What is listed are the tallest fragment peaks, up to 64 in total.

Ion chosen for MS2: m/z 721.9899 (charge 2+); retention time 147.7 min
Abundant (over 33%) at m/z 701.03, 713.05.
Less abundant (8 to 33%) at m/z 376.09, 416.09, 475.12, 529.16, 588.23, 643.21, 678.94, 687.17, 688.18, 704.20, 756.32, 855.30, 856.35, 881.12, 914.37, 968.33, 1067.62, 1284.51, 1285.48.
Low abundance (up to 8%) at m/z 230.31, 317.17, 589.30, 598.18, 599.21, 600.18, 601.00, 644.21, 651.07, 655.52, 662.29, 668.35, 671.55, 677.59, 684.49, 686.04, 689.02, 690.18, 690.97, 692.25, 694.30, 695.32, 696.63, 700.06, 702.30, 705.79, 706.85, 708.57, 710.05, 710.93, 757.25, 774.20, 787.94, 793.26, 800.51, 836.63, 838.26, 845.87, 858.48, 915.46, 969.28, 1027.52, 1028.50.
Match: (+229.16)-SVLNLVIVK(+229.16) (prob. 99%)
Monoisotopic mass: 1441.9638 Da; Precursor mass error: +1.0 ppm; Matched intensity: 46%; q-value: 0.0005; Organism: Homo sapiens; Precursor neutral mass: 1441.965 Da; Residues whose order the peaks leave open: S1-V2
Explained peaks: 376.09 (y1); 475.12 (y2); 588.23 (y3); 687.17 (y4); 800.51 (y5); 914.37 (y6); 1027.52 (y7); 416.09 (b2); 529.16 (b3); 643.21 (b4); 756.32 (b5); 855.30 (b6); 968.33 (b7); 1067.62 (b8); 838.26 (b6-17); 713.05 (p-18^2); 589.30 (y3 iso1); 644.21 (b4 iso1); 688.18 (y4 iso1); 757.25 (b5 iso1); 856.35 (b6 iso1); 915.46 (y6 iso1); 969.28 (b7 iso1); 1028.50 (y7 iso1)

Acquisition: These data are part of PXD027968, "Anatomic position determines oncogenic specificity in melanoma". The sample under study is from Homo sapiens. Conditions of this sample: strain: WM3918; material: melanoma cells; genotype: CRKL overexpression; extract: anti-V5 immunoprecipitation; multiplexed groups: V5-tagged CRKL bait (6 replicates) and untagged CRKL control (5 replicates). The protease used was trypsin. Fragment spectra were generated by CID and measured on Orbitrap Fusion Lumos. Fragment tolerance: 0.5 m/z.